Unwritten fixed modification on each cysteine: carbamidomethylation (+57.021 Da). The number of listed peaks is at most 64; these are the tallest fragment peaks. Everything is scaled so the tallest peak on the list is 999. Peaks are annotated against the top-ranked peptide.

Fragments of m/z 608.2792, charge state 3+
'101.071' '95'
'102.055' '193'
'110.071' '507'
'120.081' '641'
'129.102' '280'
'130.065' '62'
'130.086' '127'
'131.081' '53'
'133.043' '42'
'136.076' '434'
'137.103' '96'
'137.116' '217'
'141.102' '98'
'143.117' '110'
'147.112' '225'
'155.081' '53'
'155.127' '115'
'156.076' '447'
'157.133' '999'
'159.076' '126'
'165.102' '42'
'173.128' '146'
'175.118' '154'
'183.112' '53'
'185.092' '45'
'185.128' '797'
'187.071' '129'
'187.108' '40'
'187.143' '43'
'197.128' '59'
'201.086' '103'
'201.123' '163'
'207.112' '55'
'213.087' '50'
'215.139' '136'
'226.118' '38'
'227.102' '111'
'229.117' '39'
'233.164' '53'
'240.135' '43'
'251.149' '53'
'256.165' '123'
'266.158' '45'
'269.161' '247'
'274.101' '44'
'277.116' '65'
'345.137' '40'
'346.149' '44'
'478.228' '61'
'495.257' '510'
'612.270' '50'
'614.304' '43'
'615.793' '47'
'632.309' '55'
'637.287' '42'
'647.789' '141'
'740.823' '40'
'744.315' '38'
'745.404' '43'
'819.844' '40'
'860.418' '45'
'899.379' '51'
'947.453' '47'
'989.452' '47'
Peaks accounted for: 157.133 = a2; 185.128 = b2; 495.257 = y4; 110.071 = Imm-H; 156.076 = y1; 269.161 = y2; 102.055 = Imm-E; 201.123 = internal DL-CO; 647.789 = y11(2+); 187.071 = internal GE; 159.076 = internal AS; 256.165 = b3; 227.102 = internal PE; 201.086 = internal EA; 632.309 = y5; 251.149 = y2-H2O; 131.081 = internal AS-CO; 612.270 = y10(2+); 989.452 = y8; 615.793 = y11-CH4SO(2+); 860.418 = y7; 274.101 = internal SGE; 745.404 = y6; 614.304 = y5-H2O; 740.823 = y13(2+); 345.137 = internal ASGE; 819.844 = y15(2+); 229.117 = internal DL
Proposed peptide: ALASGEASM(ox)EDLHPEIH
Chance of being right: 99%
Runners-up: nothing close
Precursor mass error: -2.5 ppm; Explained intensity: 57%; Cleavages seen: 12 of 16; Protein: Spatacsin (SPG11, Q96JI7); Location: 1916-1932

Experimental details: Sample source (organism): Homo sapiens. Conditions of this sample: material: formalin-fixed paraffin-embedded tumor tissue; clinical group: diffuse large B-cell lymphoma; mixed: patient tumor and super-SILAC cell line standard; extract: tryptic peptides, strong anion exchange fractionation. Peptides were fragmented with HCD.